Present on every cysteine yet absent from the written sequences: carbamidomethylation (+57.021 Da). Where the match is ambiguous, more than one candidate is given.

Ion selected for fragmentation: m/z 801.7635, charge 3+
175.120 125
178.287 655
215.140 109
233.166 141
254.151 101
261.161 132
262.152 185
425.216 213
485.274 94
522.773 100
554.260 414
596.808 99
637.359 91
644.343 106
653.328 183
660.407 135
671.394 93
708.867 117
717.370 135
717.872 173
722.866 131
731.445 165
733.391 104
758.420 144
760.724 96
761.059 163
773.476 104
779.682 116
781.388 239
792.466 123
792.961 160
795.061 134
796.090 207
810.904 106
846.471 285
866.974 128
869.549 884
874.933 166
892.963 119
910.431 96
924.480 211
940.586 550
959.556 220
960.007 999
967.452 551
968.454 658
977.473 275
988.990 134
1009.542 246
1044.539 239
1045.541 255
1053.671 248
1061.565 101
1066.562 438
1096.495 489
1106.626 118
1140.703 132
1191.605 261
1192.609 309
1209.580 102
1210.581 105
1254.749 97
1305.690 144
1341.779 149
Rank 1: ATVNVADLDRNQFLDASLTLAR
Confidence: very strong, 99%
Alternative assignments: none
PTMs: none; Share of listed intensity explained: 27%; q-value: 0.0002
Peak labels: 175.12 [y1]; 254.15 [b3-H2O]; 485.27 [b5]; 653.33 [b7-H2O]; 660.41 [y6]; 722.87 [b13++]; 731.45 [y7]; 796.09 [precursor-NH3+++]; 846.47 [y8]; 866.97 [y15++]; 924.48 [y16++]; 959.56 [y9]; 960.01 [y17++]; 1009.54 [y18++]; 1066.56 [y19++]; 1106.63 [y10]

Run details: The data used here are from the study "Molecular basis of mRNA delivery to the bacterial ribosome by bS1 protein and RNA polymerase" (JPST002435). Material from Escherichia coli was analysed. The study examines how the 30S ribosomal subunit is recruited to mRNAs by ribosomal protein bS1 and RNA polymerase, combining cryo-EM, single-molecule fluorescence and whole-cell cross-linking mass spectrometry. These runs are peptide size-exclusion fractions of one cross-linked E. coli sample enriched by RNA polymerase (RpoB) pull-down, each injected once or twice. The proteins had been digested by trypsin. Instrument used: Orbitrap Fusion Lumos. Fragmentation used: HCD.